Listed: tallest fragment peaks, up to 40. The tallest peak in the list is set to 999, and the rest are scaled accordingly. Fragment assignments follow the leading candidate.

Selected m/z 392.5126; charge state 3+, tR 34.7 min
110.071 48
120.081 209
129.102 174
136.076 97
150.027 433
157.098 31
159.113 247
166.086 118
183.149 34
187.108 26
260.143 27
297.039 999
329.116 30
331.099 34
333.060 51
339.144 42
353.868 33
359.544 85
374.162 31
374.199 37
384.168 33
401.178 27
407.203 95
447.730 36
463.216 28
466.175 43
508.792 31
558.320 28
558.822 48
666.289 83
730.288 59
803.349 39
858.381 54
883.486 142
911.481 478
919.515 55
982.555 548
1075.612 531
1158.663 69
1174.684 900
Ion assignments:
329.116  y2 +M[Oxidation]Y
466.175  y3 +H
730.288  y5 +TY
858.381  y6 +K
187.108  b2 +SV
666.289  y5-CH4SO
159.113  a2
110.071  immonium H
136.076  immonium Y
ID: SVMKTYHM[Oxidation]Y
Assignment confidence: highly likely
Modified residues: oxidation on M8
Molecular formula: C52H78N12O15S2
Calculated monoisotopic mass: 1174.5151 Da
Bonds covered: 5 of 8
Neutral mass: 1174.516 Da

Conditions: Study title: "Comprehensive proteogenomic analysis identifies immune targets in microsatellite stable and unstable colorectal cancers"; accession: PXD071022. The sample was sourced from Homo sapiens. Sample details: material: primary tumor tissue (colon); clinical group: colorectal adenocarcinoma; extract: HLA class I peptides (W6/32 immunoprecipitation). Undigested sample; no protease applied. Run on Orbitrap Ascend.